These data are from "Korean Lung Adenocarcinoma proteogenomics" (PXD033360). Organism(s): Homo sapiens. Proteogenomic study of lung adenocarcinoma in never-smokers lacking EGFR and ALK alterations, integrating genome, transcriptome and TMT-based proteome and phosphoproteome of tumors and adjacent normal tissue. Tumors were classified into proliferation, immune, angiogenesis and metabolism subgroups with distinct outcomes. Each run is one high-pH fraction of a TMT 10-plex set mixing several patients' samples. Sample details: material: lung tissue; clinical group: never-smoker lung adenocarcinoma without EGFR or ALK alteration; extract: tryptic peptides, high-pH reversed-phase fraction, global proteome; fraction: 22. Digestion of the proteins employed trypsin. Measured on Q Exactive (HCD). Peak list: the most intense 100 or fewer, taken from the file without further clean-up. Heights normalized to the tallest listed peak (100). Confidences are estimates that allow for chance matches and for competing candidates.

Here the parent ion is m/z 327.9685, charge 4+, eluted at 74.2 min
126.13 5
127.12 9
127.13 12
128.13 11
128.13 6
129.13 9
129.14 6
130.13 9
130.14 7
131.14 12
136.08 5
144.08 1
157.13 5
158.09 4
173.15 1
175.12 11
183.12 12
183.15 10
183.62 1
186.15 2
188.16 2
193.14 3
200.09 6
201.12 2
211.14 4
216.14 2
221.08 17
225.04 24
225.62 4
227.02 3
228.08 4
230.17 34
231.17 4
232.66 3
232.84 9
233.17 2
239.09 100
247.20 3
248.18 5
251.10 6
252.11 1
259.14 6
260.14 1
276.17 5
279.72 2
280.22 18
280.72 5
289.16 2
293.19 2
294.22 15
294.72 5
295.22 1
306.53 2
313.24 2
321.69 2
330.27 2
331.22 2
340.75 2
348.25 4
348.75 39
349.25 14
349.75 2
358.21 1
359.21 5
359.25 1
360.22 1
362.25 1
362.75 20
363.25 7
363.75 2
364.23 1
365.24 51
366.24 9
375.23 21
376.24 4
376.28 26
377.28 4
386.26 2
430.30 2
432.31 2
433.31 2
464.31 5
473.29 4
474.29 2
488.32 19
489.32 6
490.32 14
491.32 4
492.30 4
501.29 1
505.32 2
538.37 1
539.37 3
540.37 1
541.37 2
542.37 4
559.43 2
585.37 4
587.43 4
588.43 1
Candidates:
1) [TMT6plex]-K[TMT6plex]HPLVTR	99%
Molecular formula: C54[13C]8H107N15[15N]2O13
Theoretical neutral mass: 1307.8443 Da
Intensity explained: 35%
Backbone bonds with an ion: 6 of 6
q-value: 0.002
Protein match: Glycogen debranching enzyme (AGL, P35573)
Location: 422-428
Organism: Homo sapiens
Observed mass: 1307.845 Da
Stretches of unproven order: none
Peak labels: 126.13 = tag reporter; 127.12 = tag reporter; 127.13 = tag reporter; 128.13 = tag reporter; 128.13 = tag reporter; 129.13 = tag reporter; 129.14 = tag reporter; 130.13 = tag reporter; 130.14 = tag reporter; 131.14 = tag reporter; 158.09 = y1-NH3; 175.12 = y1; 230.17 = whole tag; 231.17 = whole tag 13C; 259.14 = y2-NH3; 260.14 = y2-NH3 13C; 276.17 = y2; 293.19 = y5 2+; 294.22 = b1 2+; 294.72 = b1 2+ 13C; 295.22 = b1 2+ 13C2; 358.21 = y3-NH3; 362.75 = b2 2+; 363.25 = b2 2+ 13C; 363.75 = b2 2+ 13C2; 375.23 = y3; 376.24 = y3 13C; 488.32 = y4; 489.32 = y4 13C; 559.43 = a1; 585.37 = y5; 587.43 = b1; 588.43 = b1 13C